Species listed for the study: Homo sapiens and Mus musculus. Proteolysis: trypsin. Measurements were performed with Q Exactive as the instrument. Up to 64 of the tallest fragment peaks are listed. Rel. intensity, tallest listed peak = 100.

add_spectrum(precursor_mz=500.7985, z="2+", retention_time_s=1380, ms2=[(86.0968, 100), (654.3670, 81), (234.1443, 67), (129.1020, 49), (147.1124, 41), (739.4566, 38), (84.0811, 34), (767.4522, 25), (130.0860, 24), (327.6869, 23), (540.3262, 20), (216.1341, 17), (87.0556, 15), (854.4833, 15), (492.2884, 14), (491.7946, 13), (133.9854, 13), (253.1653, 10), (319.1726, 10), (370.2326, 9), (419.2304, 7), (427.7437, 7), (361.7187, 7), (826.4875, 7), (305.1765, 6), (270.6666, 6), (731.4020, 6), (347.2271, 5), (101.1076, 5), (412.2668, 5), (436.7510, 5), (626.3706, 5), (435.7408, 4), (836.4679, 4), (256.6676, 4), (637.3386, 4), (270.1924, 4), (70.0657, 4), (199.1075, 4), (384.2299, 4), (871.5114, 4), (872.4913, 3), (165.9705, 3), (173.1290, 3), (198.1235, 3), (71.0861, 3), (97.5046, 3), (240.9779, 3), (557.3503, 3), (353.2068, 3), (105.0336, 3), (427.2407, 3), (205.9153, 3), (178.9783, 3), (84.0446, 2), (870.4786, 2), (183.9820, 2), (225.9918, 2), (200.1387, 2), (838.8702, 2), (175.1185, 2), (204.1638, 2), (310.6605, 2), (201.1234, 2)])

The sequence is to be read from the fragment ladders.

The precursor is at m/z 500.7985, its charge is 2+, and its neutral mass is 999.582 Da.

The y series goes from the C-terminus, and its starting value is water plus a proton (19.018):
y1 147.1124: +128.0946 = K
y2 234.1443: +87.0319 = S
y3 347.2271: +113.0828 = L/I
y 731.4020: +384.1749 = unidentified residues
Going from the last y ion to the whole peptide (MH+): 269.19 = a gap that could be L/I + R

Take a proton (1.007) as the start and read the b series from the N-terminus:
b2 270.1924: +269.1851 = a gap that could be L/I + R
b4 412.2668: +142.0744 = a gap consistent with A + A
b5 540.3262: +128.0594 = Q
b6 654.3670: +114.0408 = N
b7 767.4522: +113.0852 = L/I
b8 854.4833: +87.0311 = S
Subtract the last b ion from the whole peptide (MH+, less water): 128.10 = K

That gives {269.1851}{142.0744}QNLSK; these steps do not settle the rest. Each L may be isoleucine.

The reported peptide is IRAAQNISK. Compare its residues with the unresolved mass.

The gap of 269.1851 is IR, calculated 269.185.
The gap of 142.0744 is AA, calculated 142.074.
Whole peptide: calculated 999.583 Da, measured 999.582.

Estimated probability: 99%
Fragment assignments:
147.11  y1
234.14  y2
347.23  y3
731.40  y7
270.19  b2
412.27  b4
540.33  b5
270.67  b5^2
654.37  b6
327.69  b6^2
767.45  b7
384.23  b7^2
854.48  b8
427.74  b8^2
129.10  y1-H2O
130.09  y1-NH3
216.13  y2-H2O
870.48  y8-NH3
435.74  y8-NH3^2
253.17  b2-NH3
198.12  b4-NH3^2
637.34  b6-NH3
319.17  b6-NH3^2
836.47  b8-H2O
419.23  b8-NH3^2
626.37  a6
739.46  a7
826.49  a8
491.79  p-H2O^2
492.29  p-NH3^2
173.13  internal IS-CO
201.12  internal IS
427.24  internal RAAQ
84.04  Imm-Q-NH3
84.08  Imm-K-NH3
86.10  Imm-L/I
87.06  Imm-N
101.11  Imm-K